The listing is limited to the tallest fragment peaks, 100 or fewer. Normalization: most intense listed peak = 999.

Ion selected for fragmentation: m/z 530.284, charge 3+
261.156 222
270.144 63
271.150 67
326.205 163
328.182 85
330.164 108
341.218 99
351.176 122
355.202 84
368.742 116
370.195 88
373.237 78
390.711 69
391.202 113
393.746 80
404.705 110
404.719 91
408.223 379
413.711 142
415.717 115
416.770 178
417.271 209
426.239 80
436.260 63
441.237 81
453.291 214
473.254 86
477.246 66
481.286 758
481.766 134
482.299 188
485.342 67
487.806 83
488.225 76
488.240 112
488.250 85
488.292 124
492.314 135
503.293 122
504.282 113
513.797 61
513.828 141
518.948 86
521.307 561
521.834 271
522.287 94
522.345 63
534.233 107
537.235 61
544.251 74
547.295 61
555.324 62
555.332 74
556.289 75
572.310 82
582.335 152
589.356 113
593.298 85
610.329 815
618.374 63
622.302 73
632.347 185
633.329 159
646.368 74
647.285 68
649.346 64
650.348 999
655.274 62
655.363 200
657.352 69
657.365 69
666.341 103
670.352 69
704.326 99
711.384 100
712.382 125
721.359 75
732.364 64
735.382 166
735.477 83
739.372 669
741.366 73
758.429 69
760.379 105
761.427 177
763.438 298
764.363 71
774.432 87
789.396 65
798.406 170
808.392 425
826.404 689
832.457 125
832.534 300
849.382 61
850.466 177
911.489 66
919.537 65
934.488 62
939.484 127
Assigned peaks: y5+ at 650.348, b5+ at 610.329, b4+ at 481.286, b7+ at 826.404, b6+ at 739.372, y4+ at 521.307, b7-H2O+ at 808.392, y3+ at 408.223, y6+ at 763.438, y2+ at 261.156, a4+ at 453.291, y5-H2O+ at 632.347, y7+ at 850.466, a7+ at 798.406, y5-NH3+ at 633.329, a5+ at 582.335, b8+ at 939.484, y7-H2O+ at 832.457, b3-NH3+ at 351.176, y4-H2O+ at 503.293, y3-NH3+ at 391.202, y4-NH3+ at 504.282, b7-H2O++ at 404.705, internal ESL at 330.164, b5-NH3+ at 593.298, b6-H2O+ at 721.359, b2+ at 271.150, a8+ at 911.489
Shortlist:
* NRPIEESLELFNK, 99%
Formula: C70H113N19O23; Bond coverage: 9 of 12; Observed mass: 1587.830 Da

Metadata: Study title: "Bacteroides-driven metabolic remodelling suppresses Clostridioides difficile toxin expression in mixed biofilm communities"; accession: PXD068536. organism=Phocaeicola dorei CL02T00C15. Biofilms in SAB+ medium under anaerobic conditions; tryptic digestion; label-free nanoLC (C18 PepSep) coupled to timsTOF Pro in DDA-PASEF mode. Sample conditions: strain: CL02T00C15; medium: SAB+ broth. The digesting enzyme was trypsin. Instrument = timsTOF Pro.